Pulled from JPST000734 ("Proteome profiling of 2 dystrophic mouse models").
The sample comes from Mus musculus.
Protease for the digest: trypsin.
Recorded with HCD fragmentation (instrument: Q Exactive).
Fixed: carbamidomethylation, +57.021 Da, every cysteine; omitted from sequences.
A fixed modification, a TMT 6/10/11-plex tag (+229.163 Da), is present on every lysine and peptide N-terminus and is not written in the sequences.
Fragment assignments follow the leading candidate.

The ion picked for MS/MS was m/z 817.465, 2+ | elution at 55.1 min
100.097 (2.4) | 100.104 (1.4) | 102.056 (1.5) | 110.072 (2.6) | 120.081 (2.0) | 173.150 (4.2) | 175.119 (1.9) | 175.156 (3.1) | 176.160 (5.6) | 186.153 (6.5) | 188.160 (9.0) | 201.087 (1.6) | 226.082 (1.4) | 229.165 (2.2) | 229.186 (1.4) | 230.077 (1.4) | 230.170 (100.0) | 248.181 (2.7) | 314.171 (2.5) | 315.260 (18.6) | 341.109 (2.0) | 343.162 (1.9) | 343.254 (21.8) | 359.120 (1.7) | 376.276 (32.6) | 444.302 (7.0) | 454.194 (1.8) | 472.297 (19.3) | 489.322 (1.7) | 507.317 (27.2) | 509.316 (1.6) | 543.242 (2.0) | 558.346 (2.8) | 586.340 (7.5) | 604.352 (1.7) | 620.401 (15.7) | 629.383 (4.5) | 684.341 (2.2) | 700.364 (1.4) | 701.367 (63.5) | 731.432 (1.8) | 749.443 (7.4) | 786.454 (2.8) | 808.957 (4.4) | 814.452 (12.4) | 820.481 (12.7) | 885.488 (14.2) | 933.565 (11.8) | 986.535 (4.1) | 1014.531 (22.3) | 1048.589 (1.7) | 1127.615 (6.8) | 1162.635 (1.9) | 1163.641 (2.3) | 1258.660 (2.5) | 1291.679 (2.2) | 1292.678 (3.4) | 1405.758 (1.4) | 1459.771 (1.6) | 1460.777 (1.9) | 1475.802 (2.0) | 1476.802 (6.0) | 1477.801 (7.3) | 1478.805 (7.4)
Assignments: 376.276 is y1, 507.317 is y2, 620.401 is y3, 749.443 is y4, 820.481 is y5, 933.565 is y6, 1048.589 is y7, 1162.635 is y8, 1291.679 is y9, 343.254 is b1, 472.297 is b2, 586.340 is b3, 701.367 is b4, 814.452 is b5, 885.488 is b6, 1014.531 is b7, 1127.615 is b8, 1258.660 is b9, 731.432 is y4-H2O, 684.341 is b4-NH3, 315.260 is a1, 444.302 is a2, 558.346 is a3, 786.454 is a5, 986.535 is a7, 808.957 is prec-NH3^2, 201.087 is internal-AE, 230.077 is internal-ND, 314.171 is internal-IAE, 341.109 is internal-END-H2O, 343.162 is internal-NDI, 359.120 is internal-END, 102.056 is Imm-E, 230.170 is intact tag, 1163.641 is y8 M+1, 1292.678 is y9 M+1
Likeliest peptide: LENDIAEIMK
Chance of being right: 99%
Could also be: none found
Mods: only the fixed ones
Calculated monoisotopic mass: 1632.9162 Da
Bonds covered: 9 of 9
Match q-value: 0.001
Protein match: CAP-Gly domain-containing linker protein 1 (Clip1, Q922J3)
Measured neutral mass: 1632.915 Da